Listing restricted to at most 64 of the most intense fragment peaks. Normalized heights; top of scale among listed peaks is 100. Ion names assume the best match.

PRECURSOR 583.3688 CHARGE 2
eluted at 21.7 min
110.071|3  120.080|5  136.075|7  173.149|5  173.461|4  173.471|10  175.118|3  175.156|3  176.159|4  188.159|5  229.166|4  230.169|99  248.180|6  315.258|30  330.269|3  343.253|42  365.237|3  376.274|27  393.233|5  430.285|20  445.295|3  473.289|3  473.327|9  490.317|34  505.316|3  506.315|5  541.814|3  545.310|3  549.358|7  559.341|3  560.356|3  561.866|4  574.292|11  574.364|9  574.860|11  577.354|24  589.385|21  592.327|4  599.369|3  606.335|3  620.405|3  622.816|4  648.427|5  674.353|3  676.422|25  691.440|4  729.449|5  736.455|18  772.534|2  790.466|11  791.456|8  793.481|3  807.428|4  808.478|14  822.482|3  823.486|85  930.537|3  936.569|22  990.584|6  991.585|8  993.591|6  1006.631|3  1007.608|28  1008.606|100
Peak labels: 376.274 y1 +K[+229.1629], 490.317 y3 +GG, 589.385 y4 +V, 823.486 y6 +YA, 343.253 b1 +[+229.1629]-I, 506.315 b2 +Y, 577.354 b3 +A, 676.422 b4 +V, 790.466 b6 +GG, 473.289 y3-NH3, 559.341 b3-H2O, 315.258 a1, 549.358 a3, 648.427 a4, 574.364 p-H2O 2+, 574.860 p-NH3 2+, 136.075 Imm-Y, 230.169 tag ion
Plausible peptides: {"[+229.1629]-IYAVGGK[+229.1629]": "uncertain, 60%", "other": "uncertain, 40%"}
Observed mass: 1164.723 Da

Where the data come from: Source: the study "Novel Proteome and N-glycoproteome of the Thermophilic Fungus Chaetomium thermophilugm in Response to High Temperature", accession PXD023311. This one is from Thermochaetoides thermophila. Sample conditions: strain: CGMCC 3.17990; material: mycelium; medium: CCM medium; time: 3 days growth; temperature: 30, 50 and 55 °C mixed in one TMT set; fraction: 10. Digestion enzyme: trypsin. Measured on Q Exactive Plus (HCD).